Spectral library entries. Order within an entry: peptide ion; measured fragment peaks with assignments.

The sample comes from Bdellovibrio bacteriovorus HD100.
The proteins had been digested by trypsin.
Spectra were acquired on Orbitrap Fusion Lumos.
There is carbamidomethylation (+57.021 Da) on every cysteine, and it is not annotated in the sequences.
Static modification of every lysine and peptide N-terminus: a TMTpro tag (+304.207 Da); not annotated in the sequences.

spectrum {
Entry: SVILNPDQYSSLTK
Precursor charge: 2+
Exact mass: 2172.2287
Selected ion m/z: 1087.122
peak_mz, abundance, ion
223.0088, 4, 
226.7968, 5, 
226.8151, 78, 
226.8327, 35, 
226.8491, 5, 
226.8629, 4, 
230.1699, 13, 
243.3917, 5, 
305.2140, 11, cleaved tag
341.1463, 5, int. PDQ
345.6168, 5, 
388.2907, 4, 
392.2467, 35, b1
446.0775, 4, 
451.3196, 45, y1
463.3212, 9, a2
467.5069, 4, 
473.3063, 11, b2-H2O
491.3138, 61, b2
552.3661, 41, y2
567.2743, 4, 
576.4012, 9, a3
604.3985, 90, b3
665.4527, 18, y3
689.4847, 5, a4
717.4818, 69, b4
745.3914, 5, 
752.4799, 22, y4
786.5002, 6, 
803.5317, 11, a5
831.5240, 100, b5
839.5137, 33, y5
851.7803, 4, 
1002.5814, 19, y6
1043.6084, 18, b7
1078.1185, 5, p-H2O++
1078.6047, 21, p-NH3++
1130.6375, 25, y7
1131.6199, 4, 
1171.6588, 7, b8
1245.6609, 5, y8
1334.7186, 7, b9
1342.7166, 82, y9
1421.7487, 9, b10
1439.7554, 7, 
1456.7605, 23, y10
1490.7773, 5, b11-H2O
1569.8417, 12, y11
1621.8658, 7, b12
1682.9191, 6, y12
2012.0985, 13, 
2015.1072, 12, 
2018.1168, 12, 
2176.9521, 5, 
}
Probability: 0.99